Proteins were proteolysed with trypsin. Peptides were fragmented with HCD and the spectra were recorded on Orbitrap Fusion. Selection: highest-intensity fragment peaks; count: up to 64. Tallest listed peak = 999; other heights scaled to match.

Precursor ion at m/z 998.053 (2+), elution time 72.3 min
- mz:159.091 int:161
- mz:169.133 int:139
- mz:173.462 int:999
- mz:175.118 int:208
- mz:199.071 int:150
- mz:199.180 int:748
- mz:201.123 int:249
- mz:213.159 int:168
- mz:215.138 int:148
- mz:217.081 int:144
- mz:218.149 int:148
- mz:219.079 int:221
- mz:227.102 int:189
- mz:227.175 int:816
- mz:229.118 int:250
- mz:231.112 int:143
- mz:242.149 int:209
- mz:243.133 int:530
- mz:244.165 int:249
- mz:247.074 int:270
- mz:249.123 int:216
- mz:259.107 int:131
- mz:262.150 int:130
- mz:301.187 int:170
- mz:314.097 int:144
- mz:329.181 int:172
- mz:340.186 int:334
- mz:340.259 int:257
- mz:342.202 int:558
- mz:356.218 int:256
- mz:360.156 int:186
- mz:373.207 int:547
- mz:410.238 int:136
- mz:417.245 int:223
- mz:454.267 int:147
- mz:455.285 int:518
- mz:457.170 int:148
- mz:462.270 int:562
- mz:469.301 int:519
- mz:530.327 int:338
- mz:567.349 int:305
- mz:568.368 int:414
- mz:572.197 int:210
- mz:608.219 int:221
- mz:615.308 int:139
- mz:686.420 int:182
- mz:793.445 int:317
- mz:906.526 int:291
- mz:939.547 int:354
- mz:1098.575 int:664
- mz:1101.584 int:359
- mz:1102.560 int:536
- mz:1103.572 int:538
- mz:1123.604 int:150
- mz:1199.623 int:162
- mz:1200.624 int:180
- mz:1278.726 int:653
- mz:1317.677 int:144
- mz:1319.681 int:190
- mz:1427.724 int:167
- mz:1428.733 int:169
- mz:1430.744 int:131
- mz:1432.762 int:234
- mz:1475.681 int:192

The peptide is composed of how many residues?
Residues: 19.

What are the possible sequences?
IIIEVLDTPEDAGVLAQAK
Confidence: 99%

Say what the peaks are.
218.149: y2+
417.245: y4+
530.327: y5+
686.420: y7+
1098.575: y11+
1199.623: y12+
1427.724: y14+
227.175: b2+
340.259: b3+
469.301: b4+
568.368: b5+
201.123: y2-NH3+
329.181: y3-NH3+
199.180: a2+
342.202: internal IEV
356.218: internal IIE
455.285: internal IIEV
1200.624: y12+ M+1
1428.733: y14+ M+1